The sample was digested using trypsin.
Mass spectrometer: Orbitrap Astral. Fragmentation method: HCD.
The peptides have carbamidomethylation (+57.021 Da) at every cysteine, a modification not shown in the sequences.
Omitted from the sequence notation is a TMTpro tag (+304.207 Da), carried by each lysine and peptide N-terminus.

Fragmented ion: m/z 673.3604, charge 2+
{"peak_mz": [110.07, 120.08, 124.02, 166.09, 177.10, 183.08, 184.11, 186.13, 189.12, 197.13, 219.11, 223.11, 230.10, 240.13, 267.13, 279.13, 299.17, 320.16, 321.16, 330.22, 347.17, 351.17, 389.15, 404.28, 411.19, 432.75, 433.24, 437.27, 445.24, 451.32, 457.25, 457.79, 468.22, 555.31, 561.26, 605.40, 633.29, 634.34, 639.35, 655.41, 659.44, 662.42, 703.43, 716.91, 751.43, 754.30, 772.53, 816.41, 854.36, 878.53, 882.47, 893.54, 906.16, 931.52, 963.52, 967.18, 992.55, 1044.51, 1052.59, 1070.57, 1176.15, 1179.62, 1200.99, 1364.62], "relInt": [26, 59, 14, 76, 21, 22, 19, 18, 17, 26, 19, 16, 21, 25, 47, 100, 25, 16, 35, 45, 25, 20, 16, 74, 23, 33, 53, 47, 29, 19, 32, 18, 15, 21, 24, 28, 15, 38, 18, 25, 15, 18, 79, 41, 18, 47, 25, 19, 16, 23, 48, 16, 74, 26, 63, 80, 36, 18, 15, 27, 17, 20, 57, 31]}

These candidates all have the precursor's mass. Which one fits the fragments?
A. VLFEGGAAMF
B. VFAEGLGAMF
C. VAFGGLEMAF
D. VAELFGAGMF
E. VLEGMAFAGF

The peptide is VLEGMAFAGF (E). Matches among the b and y ions: 2 for A, 3 for B, 2 for C, 2 for D and 5 for E.

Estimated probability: 0.98
Fragment ions:
166.09: y1+
223.11: y2+
404.28: b1+
703.43: b4+
1052.59: b7+
120.08: immonium F